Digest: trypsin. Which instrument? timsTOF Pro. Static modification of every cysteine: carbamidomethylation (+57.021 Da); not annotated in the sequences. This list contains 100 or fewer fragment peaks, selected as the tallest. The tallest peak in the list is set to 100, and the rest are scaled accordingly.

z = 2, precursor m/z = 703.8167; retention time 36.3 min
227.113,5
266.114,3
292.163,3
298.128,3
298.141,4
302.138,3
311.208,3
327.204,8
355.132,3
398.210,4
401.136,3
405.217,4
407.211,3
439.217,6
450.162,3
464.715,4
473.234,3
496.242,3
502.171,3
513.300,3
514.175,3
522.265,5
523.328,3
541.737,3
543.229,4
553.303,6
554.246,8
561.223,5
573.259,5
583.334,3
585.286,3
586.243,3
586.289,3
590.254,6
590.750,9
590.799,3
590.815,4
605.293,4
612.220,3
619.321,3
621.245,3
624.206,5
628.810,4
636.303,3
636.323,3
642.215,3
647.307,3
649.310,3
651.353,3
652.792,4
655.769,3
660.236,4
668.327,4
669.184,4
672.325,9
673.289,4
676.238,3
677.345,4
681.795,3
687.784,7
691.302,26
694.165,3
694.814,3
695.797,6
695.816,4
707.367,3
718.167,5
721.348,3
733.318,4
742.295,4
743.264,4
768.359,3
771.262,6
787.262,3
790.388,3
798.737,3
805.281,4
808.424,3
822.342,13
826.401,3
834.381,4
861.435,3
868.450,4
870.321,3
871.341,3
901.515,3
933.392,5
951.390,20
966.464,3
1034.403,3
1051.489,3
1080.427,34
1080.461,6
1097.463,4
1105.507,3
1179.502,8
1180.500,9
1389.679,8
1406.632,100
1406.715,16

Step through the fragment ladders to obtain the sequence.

Charge 2+ and m/z 703.8167 put the neutral mass of the precursor at 1405.619 Da.

Reading the y ions from the C-terminus, with water plus a proton (19.018) as the start:
y 439.217: +420.199 = a gap, not read here
y 554.246: +115.029 = D
y 691.302: +137.056 = H
y 822.342: +131.040 = M
y 951.390: +129.048 = E
y 1080.427: +129.037 = E
y 1179.502: +99.075 = V
MH+ minus the last y ion: 227.12 = possibly A + R, or L/I + N, or Q + V

b ions read from the N-terminal end; the starting point is a proton (1.007):
b 327.204: +326.197 = a gap, not read here
b 585.286: +258.082 = a gap consistent with E + E
b 1097.463: +512.177 = a gap, not read here
Step from the last b ion to MH+ less water: 291.15 = possibly K + Y

Joining the ladders at b 1097.463 and y 439.217: 129.05 = E

That gives {227.12}VEEMHDE{291.15}; these steps do not settle the rest.

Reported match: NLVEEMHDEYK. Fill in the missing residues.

227.12 = NL (calculated 227.127)
291.15 = YK (calculated 291.158)
The peptide's calculated mass is 1405.618 Da.

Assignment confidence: 99%
Ions assigned: [(1406.632, "precursor"), (1080.427, "y_8"), (691.302, "y_5"), (951.390, "y_7"), (822.342, "y_6"), (1180.500, "y_9 M+1"), (590.750, "y_9^2 M+1"), (1179.502, "y_9"), (327.204, "b_3"), (554.246, "y_4"), (590.254, "y_9^2"), (439.217, "y_3"), (933.392, "y_7-H2O"), (1097.463, "b_9"), (673.289, "y_5-H2O"), (585.286, "b_5"), (694.814, "precursor-H2O^2")]